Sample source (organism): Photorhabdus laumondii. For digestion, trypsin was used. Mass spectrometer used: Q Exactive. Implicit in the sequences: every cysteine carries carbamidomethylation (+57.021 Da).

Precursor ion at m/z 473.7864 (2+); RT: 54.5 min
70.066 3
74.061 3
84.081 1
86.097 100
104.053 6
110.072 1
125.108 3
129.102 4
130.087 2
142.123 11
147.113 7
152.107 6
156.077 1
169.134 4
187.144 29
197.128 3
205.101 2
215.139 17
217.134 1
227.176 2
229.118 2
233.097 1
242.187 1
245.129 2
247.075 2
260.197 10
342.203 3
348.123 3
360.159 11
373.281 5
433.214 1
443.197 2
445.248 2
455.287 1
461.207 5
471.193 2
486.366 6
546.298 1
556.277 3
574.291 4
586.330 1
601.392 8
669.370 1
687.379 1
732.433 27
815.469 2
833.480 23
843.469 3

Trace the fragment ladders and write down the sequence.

Precursor record: m/z 473.7864 | charge 2+ | neutral mass 945.558 Da.

y series | from C-terminus | start H2O + H+ (19.018):
y1 147.113: +128.095 = K
y2 260.197: +113.084 = L/I
y3 373.281: +113.084 = L/I
y4 486.366: +113.085 = L/I
y5 601.392: +115.026 = D
y6 732.433: +131.041 = M
y7 833.480: +101.047 = T
Remainder from the last y ion to MH+: 113.09 = L/I

b ladder as read from the N-terminus, with a proton (1.007) as the base:
b2 215.139: +214.132 = maybe L/I + T; order not shown
b4 461.207: +246.068 = maybe D + M; order not shown
b5 574.291: +113.084 = L/I
b6 687.379: +113.088 = L/I
Whole peptide (MH+, less water) minus the last b ion: 241.18 = maybe K + L/I; order not shown

LTMDLLLK matches; calculated mass 945.557 Da. The ladders do not distinguish L from I.

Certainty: secure
Labelled peaks: y1 147.113; y2 260.197; y3 373.281; y4 486.366; y5 601.392; y6 732.433; y7 833.480; b2 215.139; b4 461.207; b5 574.291; b6 687.379; y1-18 129.102; y1-17 130.087; y2-18 242.187; y7-18 815.469; b2-18 197.128; b4-18 443.197; b5-18 556.277; b6-18 669.370; a2 187.144; a4 433.214; a5 546.298; int(TM-28) 205.101; int(LL) 227.176; int(DL) 229.118; int(TM) 233.097; int(MD) 247.075; int(DLL) 342.203; int(TMD) 348.123; int(MDL) 360.159; int(DLLL) 455.287; immonium T 74.061; immonium K-17 84.081; immonium L/I 86.097; immonium M 104.053